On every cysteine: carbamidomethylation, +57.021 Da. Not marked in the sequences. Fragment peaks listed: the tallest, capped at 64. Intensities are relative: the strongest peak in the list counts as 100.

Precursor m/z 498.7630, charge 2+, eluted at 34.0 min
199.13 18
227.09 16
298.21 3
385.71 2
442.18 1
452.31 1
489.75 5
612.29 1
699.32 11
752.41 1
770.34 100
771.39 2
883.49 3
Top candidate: IIASCSFAK 0.99
Modifications: only the fixed ones; Molecular formula: C44H73N11O13S; Error: +0.4 ppm; Intensity explained: 98%; Bonds covered: 4 of 8; Protein match: Acetyltransferase, GNAT family protein (NWMN_2419, A0A0H3KAG0); Location: 74-82; Species: Staphylococcus aureus; Precursor neutral mass: 995.511 Da; Order not shown by the fragments: C5-K9
Explained peaks:
ion	m/z
y5	612.29
y6	699.32
y7	770.34
y7^2+	385.71
y8	883.49
b2	227.09
b3	298.21
y7-H2O	752.41
a2	199.13
parent-H2O^2+	489.75
y7 M+1	771.39

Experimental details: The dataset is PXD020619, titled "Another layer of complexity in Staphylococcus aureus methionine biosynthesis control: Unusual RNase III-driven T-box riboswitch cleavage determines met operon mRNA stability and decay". Material from Staphylococcus aureus subsp. aureus str. Newman was analysed. Conditions of this sample: strain: Newman; material: cells; medium: chemically defined medium without methionine; treatment: methionine addition after methionine deprivation; dose: 10 mM methionine; time: 240 min after methionine addition; method: Orbitrap Elite, label-free. The digest was prepared with trypsin. The technique used to fragment the peptides was CID. Fragment m/z values are accurate only to about 0.5.